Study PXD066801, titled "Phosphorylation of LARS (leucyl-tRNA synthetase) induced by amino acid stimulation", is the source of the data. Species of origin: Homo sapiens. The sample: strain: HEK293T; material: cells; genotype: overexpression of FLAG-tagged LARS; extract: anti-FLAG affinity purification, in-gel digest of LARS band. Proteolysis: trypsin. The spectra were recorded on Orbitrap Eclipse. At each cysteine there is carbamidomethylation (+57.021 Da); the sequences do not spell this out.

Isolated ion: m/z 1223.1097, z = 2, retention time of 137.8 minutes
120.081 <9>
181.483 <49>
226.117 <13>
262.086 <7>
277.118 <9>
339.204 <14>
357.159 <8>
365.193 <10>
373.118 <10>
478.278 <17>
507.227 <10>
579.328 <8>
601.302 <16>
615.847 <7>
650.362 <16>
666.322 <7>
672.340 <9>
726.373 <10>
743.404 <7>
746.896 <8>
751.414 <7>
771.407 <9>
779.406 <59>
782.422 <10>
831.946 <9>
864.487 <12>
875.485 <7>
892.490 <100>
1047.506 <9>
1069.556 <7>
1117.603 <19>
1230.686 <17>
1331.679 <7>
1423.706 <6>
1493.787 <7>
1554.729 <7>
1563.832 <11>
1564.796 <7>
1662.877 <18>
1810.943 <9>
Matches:
1. LGGHITAEIPQIFDAVFECTLN	near certain, 99%
Mods: only the fixed ones | Calculated mass: 2444.2046 Da | Intensity explained: 69% | Source protein: Exportin-1 (XPO1, O14980) | Protein's organism: Homo sapiens | Measured neutral mass: 2444.205 Da | Residues whose order the peaks leave open: L1-H4, P10-Q11, F13-D14, F17-E18, C19-N22
Matched peaks: 892.490 (b9) | 779.406 (b8) | 1117.603 (b11) | 1662.877 (b16) | 478.278 (b5) | 1230.686 (b12) | 601.302 (int PQIFD) | 650.362 (b7) | 339.204 (int IPQ) | 226.117 (int PQ) | 1563.832 (b15) | 365.193 (b4) | 782.422 (b15²⁺) | 507.227 (y4) | 831.946 (b16²⁺) | 120.081 (F immonium) | 277.118 (int FE) | 672.340 (int PQIFDA) | 746.896 (b14²⁺) | 579.328 (b6) | 751.414 (a8) | 615.847 (b12²⁺) | 262.086 (int CT)